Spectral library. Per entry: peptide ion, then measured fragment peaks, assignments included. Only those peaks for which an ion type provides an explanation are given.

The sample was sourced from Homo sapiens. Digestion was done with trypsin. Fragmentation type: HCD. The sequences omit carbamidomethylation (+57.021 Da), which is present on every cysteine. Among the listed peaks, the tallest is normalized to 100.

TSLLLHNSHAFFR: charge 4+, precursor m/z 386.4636
110.073/47 (imm. H)
120.082/12 (imm. F)
161.093/26 (a2)
173.130/80 (internal SL-CO)
175.120/16 (y1)
189.089/10 (b2)
199.182/32 (internal LL-CO)
201.125/30 (internal SL)
223.157/6 (internal LH-CO)
227.177/11 (internal LL)
251.152/25 (internal LH)
252.111/16 (internal HN)
314.210/7 (internal SLL)
322.190/15 (y2)
364.237/10 (internal LLH)
376.864/11 (y9^3)
414.559/13 (y10^3)
439.721/15 (y7^2)
452.230/7 (y3-NH3)
469.260/26 (y3)
499.244/5 (y8-H2O^2)
499.740/18 (y8-NH3^2)
508.251/100 (y8^2)
540.298/39 (y4)
564.793/43 (y9^2)
621.335/25 (y10^2)
677.358/17 (y5)
764.391/28 (y6)
861.412/6 (y7-NH3)
878.434/61 (y7)
1015.496/8 (y8)
Conf.: secure

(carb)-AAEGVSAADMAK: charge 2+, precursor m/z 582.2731
102.055/23 (imm. E)
115.051/64 (b1)
115.087/13 (internal AA-CO)
129.102/12 (y1-H2O)
143.082/19 (internal AA)
147.113/10 (y1)
186.087/75 (b2)
201.087/27 (internal AE)
258.108/26 (internal AEG)
315.130/30 (b3)
349.190/11 (y3)
357.177/12 (internal AEGV)
372.152/58 (b4)
464.219/11 (y4)
471.218/9 (b5)
535.255/19 (y5)
606.292/22 (y6)
693.324/100 (y7)
792.390/19 (y8)
849.413/87 (y9)
978.458/23 (y10)
1049.493/9 (y11)
Conf.: secure

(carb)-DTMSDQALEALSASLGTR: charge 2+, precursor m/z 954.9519
104.053/12 (imm. M)
175.119/14 (y1)
242.077/13 (b2-H2O)
260.088/48 (b2)
313.187/15 (internal QAL)
333.188/39 (y3)
363.133/11 (a3)
373.117/23 (b3-H2O)
391.128/41 (b3)
402.161/8 (internal SDQA)
446.273/18 (y4)
478.160/22 (b4)
533.304/49 (y5)
575.175/11 (b5-H2O)
593.187/9 (b5)
604.342/35 (y6)
691.373/91 (y7)
721.247/18 (b6)
774.272/11 (b7-H2O)
775.260/10 (b7-NH3)
792.283/100 (b7)
804.458/53 (y8)
875.494/71 (y9)
905.368/15 (b8)
1004.537/86 (y10)
1034.413/11 (b9)
1105.446/12 (b10)
1117.621/72 (y11)
1188.658/50 (y12)
1316.718/13 (y13)
1431.743/18 (y14)
1518.779/25 (y15)
Conf.: secure